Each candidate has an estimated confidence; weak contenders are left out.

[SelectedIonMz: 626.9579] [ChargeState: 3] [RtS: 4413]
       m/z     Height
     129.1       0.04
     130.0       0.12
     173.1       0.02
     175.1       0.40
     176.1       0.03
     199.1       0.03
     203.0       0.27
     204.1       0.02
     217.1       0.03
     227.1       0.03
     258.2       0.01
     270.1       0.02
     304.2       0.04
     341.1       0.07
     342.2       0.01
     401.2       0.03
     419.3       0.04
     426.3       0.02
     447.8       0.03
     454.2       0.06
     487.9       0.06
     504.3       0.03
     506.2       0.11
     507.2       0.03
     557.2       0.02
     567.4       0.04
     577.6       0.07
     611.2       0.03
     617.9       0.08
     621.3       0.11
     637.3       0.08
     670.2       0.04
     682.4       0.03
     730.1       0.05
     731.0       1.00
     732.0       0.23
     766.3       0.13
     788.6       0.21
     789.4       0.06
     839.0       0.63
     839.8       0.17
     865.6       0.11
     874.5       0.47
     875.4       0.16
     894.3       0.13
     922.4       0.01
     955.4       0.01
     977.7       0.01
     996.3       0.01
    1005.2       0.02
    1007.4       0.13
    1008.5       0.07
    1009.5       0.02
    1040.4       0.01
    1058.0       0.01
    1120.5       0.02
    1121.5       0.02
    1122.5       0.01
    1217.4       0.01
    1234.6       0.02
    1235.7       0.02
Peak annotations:
175.1 → y1
506.2 → y4
637.3 → y5
766.3 → y6
894.3 → y7
447.8 → y7 2+
1007.4 → y8
504.3 → y8 2+
1120.5 → y9
1234.6 → y10
617.9 → y10 2+
682.4 → y11 2+
731.0 → y12 2+
788.6 → y13 2+
839.0 → y14 2+
874.5 → y15 2+
203.0 → b2
304.2 → b3
419.3 → b4
865.6 → y15-H2O 2+
401.2 → b4-H2O
621.3 → precursor-H2O 3+
507.2 → y4 13C
1008.5 → y8 13C
1121.5 → y9 13C
1235.7 → y10 13C
Potential peptides:
  MATDPENIIKEMPMCR	99%
Molecular formula: C77H131N21O25S4 | Monoisotopic mass: 1877.8508 Da | Mass error: +0.6 ppm | Intensity explained: 73% | Cleavages seen: 13 of 15 | Protein: Synaptophysin (Syp, Q62277) | Location: 170-185 | Organism: Mus musculus

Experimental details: The sample is from Mus musculus. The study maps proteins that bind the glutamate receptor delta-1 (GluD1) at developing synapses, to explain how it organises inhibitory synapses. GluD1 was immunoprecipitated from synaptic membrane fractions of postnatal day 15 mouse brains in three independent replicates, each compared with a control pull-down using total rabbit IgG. Conditions of this sample: strain: Swiss; material: brain synaptic membrane fraction; time: postnatal day 15; extract: immunoprecipitation, on-bead tryptic digest. The protein sample was treated with trypsin for digestion. Instrument: Orbitrap Fusion Lumos (fragmentation by HCD). Fragment m/z values are accurate only to about 0.5.